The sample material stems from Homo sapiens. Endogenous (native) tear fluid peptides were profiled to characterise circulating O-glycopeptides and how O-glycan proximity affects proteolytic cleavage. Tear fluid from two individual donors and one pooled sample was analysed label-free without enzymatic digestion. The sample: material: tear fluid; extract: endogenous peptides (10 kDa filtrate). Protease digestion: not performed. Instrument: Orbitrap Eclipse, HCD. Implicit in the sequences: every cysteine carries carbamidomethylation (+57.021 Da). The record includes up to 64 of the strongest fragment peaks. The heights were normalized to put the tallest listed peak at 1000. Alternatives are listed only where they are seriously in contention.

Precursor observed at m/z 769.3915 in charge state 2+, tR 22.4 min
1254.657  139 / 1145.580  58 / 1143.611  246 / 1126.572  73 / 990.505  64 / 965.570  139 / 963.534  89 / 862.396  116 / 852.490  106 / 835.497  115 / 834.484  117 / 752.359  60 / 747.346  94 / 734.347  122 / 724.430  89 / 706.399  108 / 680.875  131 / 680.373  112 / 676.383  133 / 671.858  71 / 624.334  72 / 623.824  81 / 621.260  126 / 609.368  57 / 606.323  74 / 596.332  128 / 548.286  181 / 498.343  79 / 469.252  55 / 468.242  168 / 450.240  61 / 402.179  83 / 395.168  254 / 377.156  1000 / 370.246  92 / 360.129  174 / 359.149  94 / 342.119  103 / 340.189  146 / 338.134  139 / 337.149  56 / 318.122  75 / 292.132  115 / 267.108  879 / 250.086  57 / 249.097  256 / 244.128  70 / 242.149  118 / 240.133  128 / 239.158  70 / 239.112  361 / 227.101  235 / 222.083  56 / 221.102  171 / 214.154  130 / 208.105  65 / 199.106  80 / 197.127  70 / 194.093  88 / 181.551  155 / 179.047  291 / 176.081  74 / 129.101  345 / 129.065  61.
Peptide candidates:
1. HEQPELQKKQLC - 0.99
Formula: C65H108N20O21S
Monoisotopic mass: 1536.7719 Da
Share of listed intensity explained: 64%
Bond coverage: 8 of 11
Precursor neutral mass: 1536.768 Da
Stretches of unproven order: H1-E2, P4-E5, K9-Q10
Peak identities:
1254.657  139 (y(10)-NH3+) / 1145.580  58 (unknown) / 1143.611  246 (y(9)+) / 1126.572  73 (y(9)-NH3+) / 990.505  64 (b(8)+) / 965.570  139 (unknown) / 963.534  89 (unknown) / 862.396  116 (b(7)+) / 852.490  106 (unknown) / 835.497  115 (unknown) / 834.484  117 (unknown) / 752.359  60 (unknown) / 747.346  94 (unknown) / 734.347  122 (b(6)+) / 724.430  89 (PELQKK internal) / 706.399  108 (unknown) / 680.875  131 (b(11)++ 13C) / 680.373  112 (b(11)++) / 676.383  133 (y(5)+) / 671.858  71 (b(11)-NH3++) / 624.334  72 (unknown) / 623.824  81 (b(10)++) / 621.260  126 (b(5)+) / 609.368  57 (unknown) / 606.323  74 (unknown) / 596.332  128 (unknown) / 548.286  181 (y(4)+) / 498.343  79 (LQKK internal) / 469.252  55 (unknown) / 468.242  168 (QPEL internal) / 450.240  61 (unknown) / 402.179  83 (y(3)-H2O+) / 395.168  254 (b(3)+) / 377.156  1000 (b(3)-H2O+) / 370.246  92 (LQK internal) / 360.129  174 (unknown) / 359.149  94 (unknown) / 342.119  103 (unknown) / 340.189  146 (PEL internal) / 338.134  139 (unknown) / 337.149  56 (unknown) / 318.122  75 (unknown) / 292.132  115 (y(2)+) / 267.108  879 (b(2)+) / 250.086  57 (unknown) / 249.097  256 (b(2)-H2O+) / 244.128  70 (unknown) / 242.149  118 (LQ internal) / 240.133  128 (unknown) / 239.158  70 (unknown) / 239.112  361 (a(2)+) / 227.101  235 (PE internal) / 222.083  56 (unknown) / 221.102  171 (unknown) / 214.154  130 (LQ-CO internal) / 208.105  65 (unknown) / 199.106  80 (PE-CO internal) / 197.127  70 (unknown) / 194.093  88 (unknown) / 181.551  155 (unknown) / 179.047  291 (y(1)+) / 176.081  74 (unknown) / 129.101  345 (unknown) / 129.065  61 (unknown).